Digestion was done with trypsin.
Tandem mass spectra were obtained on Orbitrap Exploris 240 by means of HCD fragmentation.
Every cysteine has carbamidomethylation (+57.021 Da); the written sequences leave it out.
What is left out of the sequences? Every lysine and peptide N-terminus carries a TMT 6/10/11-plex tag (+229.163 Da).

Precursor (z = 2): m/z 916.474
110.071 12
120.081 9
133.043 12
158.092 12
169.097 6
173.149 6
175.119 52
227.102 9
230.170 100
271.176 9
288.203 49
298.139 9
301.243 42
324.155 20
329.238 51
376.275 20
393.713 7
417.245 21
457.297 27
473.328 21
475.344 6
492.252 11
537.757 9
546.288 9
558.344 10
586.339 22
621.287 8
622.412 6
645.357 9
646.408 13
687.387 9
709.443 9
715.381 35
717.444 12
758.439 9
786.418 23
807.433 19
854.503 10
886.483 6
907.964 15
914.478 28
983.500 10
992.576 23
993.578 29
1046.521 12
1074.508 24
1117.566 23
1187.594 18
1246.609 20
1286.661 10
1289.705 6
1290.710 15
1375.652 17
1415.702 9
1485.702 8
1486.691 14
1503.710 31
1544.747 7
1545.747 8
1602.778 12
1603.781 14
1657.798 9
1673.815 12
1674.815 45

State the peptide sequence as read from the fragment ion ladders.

A neutral mass of 1830.933 Da follows from the precursor at m/z 916.474 with charge 2+.

We read the y series from the C-terminus, starting from water plus a proton (19.018):
y1 175.119: +156.101 = R
y2 288.203: +113.084 = L/I
y3 417.245: +129.042 = E
y4 546.288: +129.043 = E
y5 645.357: +99.069 = V
y6 758.439: +113.082 = L/I
y8 1046.521: +288.082 = a gap (could be C(+57.02) + Q, in either order)
y9 1117.566: +71.045 = A
y10 1246.609: +129.043 = E
y11 1375.652: +129.043 = E
y12 1503.710: +128.058 = Q
Whole peptide (MH+) minus the last y ion: 328.23 = V with the terminal +229.16

b series, N-terminal residue first, counted from a proton (1.007):
b1 329.238: +328.231 = V with the terminal +229.16
b2 457.297: +128.059 = Q
b3 586.339: +129.042 = E
b4 715.381: +129.042 = E
b5 786.418: +71.037 = A
b6 914.478: +128.060 = Q
b7 1074.508: +160.030 = C(+57.02)
b8 1187.594: +113.086 = L/I
b9 1286.661: +99.067 = V
b10 1415.702: +129.041 = E
b11 1544.747: +129.045 = E
(MH+ - H2O) less the final b ion: 269.18 = a gap (could be L/I + R, in either order)

Matched to VQEEAQCLVEELR, 1830.935 Da calc. The masses do not tell L from I, so that choice is not read from the ladders.

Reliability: very strong
Peak identities:
- Imm-C(cam), 133.043
- y1-NH3+, 158.092
- y1+, 175.119
- intact tag, 230.170
- y2-NH3+, 271.176
- y2+, 288.203
- a1+, 301.243
- b1+, 329.238
- y3+, 417.245
- b2+, 457.297
- y4+, 546.288
- a3+, 558.344
- b3+, 586.339
- y5+, 645.357
- a4+, 687.387
- b4+, 715.381
- y6+, 758.439
- b5+, 786.418
- a6+, 886.483
- precursor-NH3++, 907.964
- b6+, 914.478
- y8+, 1046.521
- b7+, 1074.508
- y9+, 1117.566
- b8+, 1187.594
- y10+, 1246.609
- b9+, 1286.661
- y11+, 1375.652
- b10+, 1415.702
- y12-H2O+, 1485.702
- y12-NH3+, 1486.691
- y12+, 1503.710
- b11+, 1544.747
- b11+ isotope, 1545.747